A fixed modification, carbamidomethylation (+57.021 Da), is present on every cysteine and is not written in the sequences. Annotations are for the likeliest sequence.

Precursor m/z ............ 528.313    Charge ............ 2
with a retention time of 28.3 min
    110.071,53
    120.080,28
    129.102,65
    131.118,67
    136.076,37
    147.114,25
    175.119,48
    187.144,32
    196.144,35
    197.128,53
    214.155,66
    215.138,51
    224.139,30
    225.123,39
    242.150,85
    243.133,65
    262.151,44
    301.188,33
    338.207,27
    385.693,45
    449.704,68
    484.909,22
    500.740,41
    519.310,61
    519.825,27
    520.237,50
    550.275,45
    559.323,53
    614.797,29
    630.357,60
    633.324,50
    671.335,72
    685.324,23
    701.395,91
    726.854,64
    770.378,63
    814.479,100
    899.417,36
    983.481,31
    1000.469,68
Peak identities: 175.119 (y1) | 559.323 (y5) | 630.357 (y6) | 701.395 (y7) | 814.479 (y8) | 242.150 (b2) | 224.139 (b2-H2O) | 225.123 (b2-NH3) | 338.207 (b3-NH3) | 214.155 (a2) | 519.310 (precursor-H2O^2)
Peptide: QLLAAGVVER [99%]
Monoisotopic mass: 1054.6135 Da; Explained intensity: 33%; Bonds covered: 5 of 9; Order not fixed by the main ion series: Q1-L2, G6-E9
Likely interfering peptide: IQLEVTEHIEESR (3+, m/z 528.27): 262.151 (y2) | 520.237 (y4) | 633.324 (y5) | 770.378 (y6) | 899.417 (y7) | 1000.469 (y8)

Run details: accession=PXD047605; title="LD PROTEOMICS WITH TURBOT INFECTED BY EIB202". Sampled organism(s): Scophthalmus maximus. Conditions of this sample: material: liver lipid droplets; time: 48 hours post-injection; treatment: PBS injection (control). Protease used: trypsin. MS2 spectra: HCD, acquired on Q Exactive HF.